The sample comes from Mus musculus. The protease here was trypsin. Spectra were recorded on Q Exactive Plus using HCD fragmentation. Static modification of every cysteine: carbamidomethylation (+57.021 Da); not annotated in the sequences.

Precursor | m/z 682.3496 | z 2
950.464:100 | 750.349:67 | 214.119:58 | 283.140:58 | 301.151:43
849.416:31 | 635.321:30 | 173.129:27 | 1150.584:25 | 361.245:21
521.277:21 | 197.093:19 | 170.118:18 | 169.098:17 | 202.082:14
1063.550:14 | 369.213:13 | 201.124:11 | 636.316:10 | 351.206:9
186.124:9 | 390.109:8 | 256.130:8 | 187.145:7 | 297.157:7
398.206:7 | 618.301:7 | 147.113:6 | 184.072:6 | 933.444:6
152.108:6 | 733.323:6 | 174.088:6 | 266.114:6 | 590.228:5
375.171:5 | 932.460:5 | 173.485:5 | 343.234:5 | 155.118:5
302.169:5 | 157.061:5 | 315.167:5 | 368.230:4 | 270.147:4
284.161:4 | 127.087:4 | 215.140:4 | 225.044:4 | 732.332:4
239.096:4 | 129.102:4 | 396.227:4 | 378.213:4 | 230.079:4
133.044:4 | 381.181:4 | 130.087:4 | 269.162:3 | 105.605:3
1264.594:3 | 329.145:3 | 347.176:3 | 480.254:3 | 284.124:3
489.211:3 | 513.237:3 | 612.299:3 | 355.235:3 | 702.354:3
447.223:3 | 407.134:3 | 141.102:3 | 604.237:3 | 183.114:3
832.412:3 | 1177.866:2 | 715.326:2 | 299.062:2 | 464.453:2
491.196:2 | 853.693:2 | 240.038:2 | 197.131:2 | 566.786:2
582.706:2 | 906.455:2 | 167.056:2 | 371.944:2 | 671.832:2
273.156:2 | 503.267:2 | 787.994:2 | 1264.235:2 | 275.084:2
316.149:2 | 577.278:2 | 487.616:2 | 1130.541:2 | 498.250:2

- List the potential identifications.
  VNSITVDNCK[hydroxyisobutyryl]K
Confidence: 90%

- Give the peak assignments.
  129.10 is y1-H2O, 130.09 is y1-NH3, 133.04 is immonium C(cam), 147.11 is y1, 173.13 is int(SI-CO), 174.09 is int(NS-CO), 183.11 is int(SI-H2O), 184.07 is int(NS-H2O), 186.12 is a2, 187.15 is int(IT-CO), 197.09 is b2-NH3, 197.13 is int(IT-H2O), 201.12 is int(SI), 202.08 is int(NS), 214.12 is b2, 215.14 is int(IT), 230.08 is int(DN), 273.16 is a3, 275.08 is int(NC), 283.14 is b3-H2O, 284.12 is b3-NH3, 297.16 is int(NSI-H2O), 301.15 is b3, 315.17 is int(NSI), 316.15 is int(TVD), 329.15 is int(VDN), 343.23 is y2-H2O, 347.18 is int(CK[hydroxyisobutyryl]-CO), 361.25 is y2, 375.17 is int(CK[hydroxyisobutyryl]), 390.11 is int(DNC), 396.23 is b4-H2O, 489.21 is int(NCK[hydroxyisobutyryl]), 503.27 is y3-H2O, 521.28 is y3, 566.79 is y9-H2O++, 635.32 is y4, 732.33 is y5-H2O, 733.32 is y5-NH3, 750.35 is y5, 849.42 is y6, 932.46 is y7-H2O, 933.44 is y7-NH3, 950.46 is y7, 1063.55 is y8, 1150.58 is y9

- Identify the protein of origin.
  Adenylyl cyclase-associated protein 2 (Cap2, Q9CYT6), residues 369 to 379.

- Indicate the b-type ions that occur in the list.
  b2 and b3.

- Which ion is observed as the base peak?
  Peak m/z 950.464 -> y7: the last 7 residues (TVDNCKK), charge 1+.